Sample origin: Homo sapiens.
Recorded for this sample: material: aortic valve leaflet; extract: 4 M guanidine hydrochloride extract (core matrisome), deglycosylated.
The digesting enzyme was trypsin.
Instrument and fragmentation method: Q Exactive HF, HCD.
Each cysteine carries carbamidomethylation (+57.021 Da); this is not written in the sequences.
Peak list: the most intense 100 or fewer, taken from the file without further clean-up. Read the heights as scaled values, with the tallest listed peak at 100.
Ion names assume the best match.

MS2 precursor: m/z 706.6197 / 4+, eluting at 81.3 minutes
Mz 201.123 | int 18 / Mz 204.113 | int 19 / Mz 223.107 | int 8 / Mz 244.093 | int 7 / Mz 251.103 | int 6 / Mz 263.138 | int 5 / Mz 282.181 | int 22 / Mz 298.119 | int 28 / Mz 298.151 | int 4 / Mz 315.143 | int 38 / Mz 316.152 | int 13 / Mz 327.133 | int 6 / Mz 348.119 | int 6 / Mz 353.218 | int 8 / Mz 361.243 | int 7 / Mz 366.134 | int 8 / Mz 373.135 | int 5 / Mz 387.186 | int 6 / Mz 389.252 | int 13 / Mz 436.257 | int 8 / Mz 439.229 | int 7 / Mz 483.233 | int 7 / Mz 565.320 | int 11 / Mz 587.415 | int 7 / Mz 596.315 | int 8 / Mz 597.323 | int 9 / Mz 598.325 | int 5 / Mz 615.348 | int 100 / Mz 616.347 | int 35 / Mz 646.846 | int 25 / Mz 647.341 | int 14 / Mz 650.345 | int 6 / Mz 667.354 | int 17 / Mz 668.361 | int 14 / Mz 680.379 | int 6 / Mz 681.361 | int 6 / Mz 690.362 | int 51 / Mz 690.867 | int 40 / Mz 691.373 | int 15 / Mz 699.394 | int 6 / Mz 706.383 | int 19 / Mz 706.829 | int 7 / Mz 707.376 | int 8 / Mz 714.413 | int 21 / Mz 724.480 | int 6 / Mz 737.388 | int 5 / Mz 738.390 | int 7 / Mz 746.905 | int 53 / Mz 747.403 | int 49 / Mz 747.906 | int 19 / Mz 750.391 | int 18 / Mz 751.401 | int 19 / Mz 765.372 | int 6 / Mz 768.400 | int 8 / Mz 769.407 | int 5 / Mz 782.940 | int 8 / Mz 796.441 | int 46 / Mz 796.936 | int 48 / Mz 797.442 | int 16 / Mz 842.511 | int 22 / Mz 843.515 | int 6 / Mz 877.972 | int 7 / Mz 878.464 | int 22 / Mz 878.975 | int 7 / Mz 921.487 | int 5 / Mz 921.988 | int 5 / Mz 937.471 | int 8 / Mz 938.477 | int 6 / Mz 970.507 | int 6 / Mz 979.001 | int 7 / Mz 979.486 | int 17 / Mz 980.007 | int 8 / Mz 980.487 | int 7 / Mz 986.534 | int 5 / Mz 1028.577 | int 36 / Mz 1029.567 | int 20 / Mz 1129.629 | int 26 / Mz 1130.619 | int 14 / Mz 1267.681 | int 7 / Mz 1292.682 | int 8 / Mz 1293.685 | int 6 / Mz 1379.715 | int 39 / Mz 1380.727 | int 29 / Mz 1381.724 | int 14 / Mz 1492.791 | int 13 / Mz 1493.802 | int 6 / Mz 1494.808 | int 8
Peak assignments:
* 201.12 = int(TV)
* 223.11 = int(SY-CO)
* 251.10 = int(SY)
* 263.14 = int(YV)
* 282.18 = int(PAI)
* 298.12 = b2-NH3
* 315.14 = b2
* 316.15 = int(TVD)
* 353.22 = int(PAIA)
* 387.19 = int(ATVD)
* 389.25 = y3
* 483.23 = b4
* 565.32 = y10^2
* 596.32 = b5
* 615.35 = y5
* 616.35 = y5 M+1
* 646.85 = y11^2
* 667.35 = b6
* 668.36 = b6 M+1
* 681.36 = y12-H2O^2
* 690.36 = y12^2
* 690.87 = y12^2 M+1
* 691.37 = y12^2 M+2
* 714.41 = y6
* 738.39 = y13-NH3^2
* 746.91 = y13^2
* 747.40 = y13^2 M+1
* 747.91 = y13^2 M+2
* 750.39 = b7-H2O
* 768.40 = b7
* 769.41 = b7 M+1
* 796.44 = y14^2
* 796.94 = y14^2 M+1
* 797.44 = y14^2 M+2
* 842.51 = y7
* 843.52 = y7 M+1
* 877.97 = y15^2
* 921.49 = y16^2
* 921.99 = y16^2 M+1
* 979.00 = y17^2
* 1028.58 = y9
* 1129.63 = y10
* 1292.68 = y11
* 1293.69 = y11 M+1
* 1379.72 = y12
* 1380.73 = y12 M+1
* 1381.72 = y12 M+2
* 1492.79 = y13
* 1493.80 = y13 M+1
* 1494.81 = y13 M+2
First choice: WQPAIATVDSYVISYTGEKVPEITR
Match confidence: near certain
PTMs: none | Formula: C129H199N31O40 | Monoisotopic mass: 2822.4491 Da | Precursor error: +0.2 ppm | Share of listed intensity explained: 75% | Bonds covered: 18 of 24 | Species: Homo sapiens | Precursor neutral mass: 2822.450 Da
Probable second peptide in the scan: ADGEYWLGLQNM[+15.9949]HLLTLK, charge 3, m/z 706.70; its peaks: b3 244.09, y3 361.24, b4 373.14, y5 587.42